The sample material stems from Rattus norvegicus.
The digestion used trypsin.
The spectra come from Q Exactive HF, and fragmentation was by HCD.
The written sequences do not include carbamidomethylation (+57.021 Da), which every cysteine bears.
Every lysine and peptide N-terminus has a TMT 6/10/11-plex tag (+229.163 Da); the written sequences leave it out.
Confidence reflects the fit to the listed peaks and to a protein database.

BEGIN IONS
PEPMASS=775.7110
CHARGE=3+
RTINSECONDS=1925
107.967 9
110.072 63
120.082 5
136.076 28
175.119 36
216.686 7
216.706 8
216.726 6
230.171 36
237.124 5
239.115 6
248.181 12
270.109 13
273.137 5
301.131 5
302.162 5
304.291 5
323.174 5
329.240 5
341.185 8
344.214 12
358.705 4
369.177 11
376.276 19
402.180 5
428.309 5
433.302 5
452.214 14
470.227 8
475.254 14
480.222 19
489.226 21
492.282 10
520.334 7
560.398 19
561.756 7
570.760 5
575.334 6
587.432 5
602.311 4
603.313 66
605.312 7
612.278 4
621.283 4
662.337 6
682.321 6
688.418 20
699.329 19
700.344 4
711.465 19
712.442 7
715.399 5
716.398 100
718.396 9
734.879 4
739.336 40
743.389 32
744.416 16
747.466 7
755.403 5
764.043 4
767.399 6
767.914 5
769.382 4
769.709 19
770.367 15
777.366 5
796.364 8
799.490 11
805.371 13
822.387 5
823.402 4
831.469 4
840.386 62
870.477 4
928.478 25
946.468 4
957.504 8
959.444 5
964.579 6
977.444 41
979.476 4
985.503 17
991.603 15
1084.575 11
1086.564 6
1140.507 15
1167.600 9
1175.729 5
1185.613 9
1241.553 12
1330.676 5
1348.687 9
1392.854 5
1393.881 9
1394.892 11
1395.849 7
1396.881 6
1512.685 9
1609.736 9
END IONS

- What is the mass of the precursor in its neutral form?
  Applying (m/z − 1.00728) × 3 yields 2324.111 Da.

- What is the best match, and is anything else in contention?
  - NMQLPN[+0.9840]GVTYHTGTYQDR (confidence 99%)

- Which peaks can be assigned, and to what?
  110.072 = imm(H) | 136.076 = imm(Y) | 175.119 = y1 | 230.171 = whole tag | 239.115 = internal HT | 270.109 = internal PN[+0.9840]G | 273.137 = internal YH-CO | 301.131 = internal YH | 344.214 = b1 | 369.177 = internal PN[+0.9840]GV | 402.180 = internal TYH | 470.227 = internal PN[+0.9840]GVT | 475.254 = b2 | 480.222 = y8-H2O^2 | 489.226 = y8^2 | 561.756 = y9-H2O^2 | 570.760 = y9^2 | 603.313 = b3 | 612.278 = y10-H2O^2 | 621.283 = y10^2 | 682.321 = y5 | 699.329 = y12^2 | 716.398 = b4 | 739.336 = y6 | 769.709 = prec-H2O^3 | 796.364 = y14-H2O^2 | 805.371 = y14^2 | 822.387 = y7-H2O | 840.386 = y7 | 928.478 = b6 | 957.504 = a7 | 959.444 = y8-H2O | 977.444 = y8 | 985.503 = b7 | 1084.575 = b8 | 1140.507 = y9 | 1167.600 = b9-H2O | 1185.613 = b9 | 1241.553 = y10 | 1330.676 = b10-H2O | 1348.687 = b10 | 1512.685 = y13 | 1609.736 = y14